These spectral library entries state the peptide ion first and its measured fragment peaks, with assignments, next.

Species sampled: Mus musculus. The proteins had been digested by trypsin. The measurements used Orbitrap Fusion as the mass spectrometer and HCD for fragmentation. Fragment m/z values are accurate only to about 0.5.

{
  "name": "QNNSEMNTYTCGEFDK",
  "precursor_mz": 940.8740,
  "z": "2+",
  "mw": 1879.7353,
  "moz": [129.11,130.17,147.11,175.14,199.15,225.05,226.14,243.13,258.09,262.08,340.16,373.21,374.27,379.23,380.24,409.22,410.15,427.21,440.21,444.20,445.17,521.27,538.20,539.21,554.92,556.22,595.33,604.39,643.59,653.43,698.31,699.25,733.68,797.49,799.41,819.70,821.89,847.40,849.76,870.44,871.19,923.55,931.84,932.56,962.42,1015.60,1027.38,1041.54,1063.51,1064.44,1091.52,1108.61,1128.61,1148.54,1160.49,1177.54,1178.52,1201.59,1205.34,1286.64,1288.62,1308.55,1309.55,1437.61],
  "int": [6,2,5,2,2,3,5,4,2,3,6,8,6,5,2,10,3,3,3,3,3,3,6,6,4,4,5,3,3,2,6,4,11,3,10,6,6,8,5,100,8,8,27,18,8,7,2,4,6,3,3,4,3,6,4,8,4,3,3,4,4,10,4,2],
  "ion": ["y1-H2O","","y1","","","b2-H2O","b2-NH3","b2","","y2","b3-NH3","","","","","y3","y3 isotope","b4-NH3","","b4","","y4-NH3","y4","","","b5-NH3","y5","","","","y6","","","","y7","","","","","","","","p-H2O²⁺","","y8","","","","y9","","","","","","y10-NH3","y10","y10 isotope","","","b11","","y11","y11 isotope","y12"]
}
Conf.: 99%